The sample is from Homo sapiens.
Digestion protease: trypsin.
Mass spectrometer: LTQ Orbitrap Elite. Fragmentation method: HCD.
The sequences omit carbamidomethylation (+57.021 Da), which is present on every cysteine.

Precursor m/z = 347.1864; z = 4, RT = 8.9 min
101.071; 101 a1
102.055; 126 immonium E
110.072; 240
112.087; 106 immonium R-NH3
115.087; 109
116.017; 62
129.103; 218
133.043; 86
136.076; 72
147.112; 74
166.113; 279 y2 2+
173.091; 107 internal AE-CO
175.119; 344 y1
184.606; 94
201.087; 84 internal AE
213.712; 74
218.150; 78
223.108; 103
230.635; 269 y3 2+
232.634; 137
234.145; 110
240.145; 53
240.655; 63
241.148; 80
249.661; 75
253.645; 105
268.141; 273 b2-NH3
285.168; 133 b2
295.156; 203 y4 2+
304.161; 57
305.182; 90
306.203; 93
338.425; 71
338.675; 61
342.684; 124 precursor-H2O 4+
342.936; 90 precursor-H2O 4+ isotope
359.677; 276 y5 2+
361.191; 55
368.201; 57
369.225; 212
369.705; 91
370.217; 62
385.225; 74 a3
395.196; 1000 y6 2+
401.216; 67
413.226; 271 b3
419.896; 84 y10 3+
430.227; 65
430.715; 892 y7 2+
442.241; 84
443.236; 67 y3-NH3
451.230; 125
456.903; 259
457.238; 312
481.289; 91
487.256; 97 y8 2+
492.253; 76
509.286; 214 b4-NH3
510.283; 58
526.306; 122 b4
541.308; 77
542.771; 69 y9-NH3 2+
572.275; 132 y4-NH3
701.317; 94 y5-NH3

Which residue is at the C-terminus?
Residue: arginine (R).

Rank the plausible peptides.
QRQLAAEEERR (very high)

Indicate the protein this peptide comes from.
Plectin (PLEC, Q15149), residues 2109 to 2119.

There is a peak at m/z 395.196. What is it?
It is y6 2+ at m/z 395.196: the last 6 residues (AEEERR), charge 2+.

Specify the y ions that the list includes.
y1, y2, y3, y4, y5, y6, y7, y8 and y10.